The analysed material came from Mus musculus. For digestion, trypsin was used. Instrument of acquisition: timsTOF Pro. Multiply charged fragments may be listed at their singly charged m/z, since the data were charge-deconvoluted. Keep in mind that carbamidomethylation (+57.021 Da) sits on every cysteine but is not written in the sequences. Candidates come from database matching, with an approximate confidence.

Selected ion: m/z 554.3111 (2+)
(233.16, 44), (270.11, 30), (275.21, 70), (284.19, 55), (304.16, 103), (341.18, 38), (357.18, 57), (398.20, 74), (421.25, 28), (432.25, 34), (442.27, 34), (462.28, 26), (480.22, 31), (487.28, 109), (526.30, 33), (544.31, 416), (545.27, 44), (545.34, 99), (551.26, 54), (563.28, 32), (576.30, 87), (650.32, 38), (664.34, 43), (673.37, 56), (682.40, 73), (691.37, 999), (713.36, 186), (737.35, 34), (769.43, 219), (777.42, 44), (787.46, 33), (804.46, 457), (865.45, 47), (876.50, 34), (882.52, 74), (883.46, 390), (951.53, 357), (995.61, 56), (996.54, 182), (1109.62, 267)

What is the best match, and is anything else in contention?
GVFIFGPDKK 0.99

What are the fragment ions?
270.11 = internal GPD; 275.21 = y2; 304.16 = b3; 341.18 = internal PDK; 398.20 = internal GPDK; 487.28 = y4; 526.30 = y5-H2O; 544.31 = y5; 673.37 = y6-H2O; 691.37 = y6; 804.46 = y7; 951.53 = y8

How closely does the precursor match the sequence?
Using the theoretical m/z of 554.3135, one obtains an error of -4.3 ppm.

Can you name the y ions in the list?
y2, y4, y5, y6, y7 and y8.

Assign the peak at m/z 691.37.
m/z 691.37, ion y6, the last 6 residues (FGPDKK), charge 1+.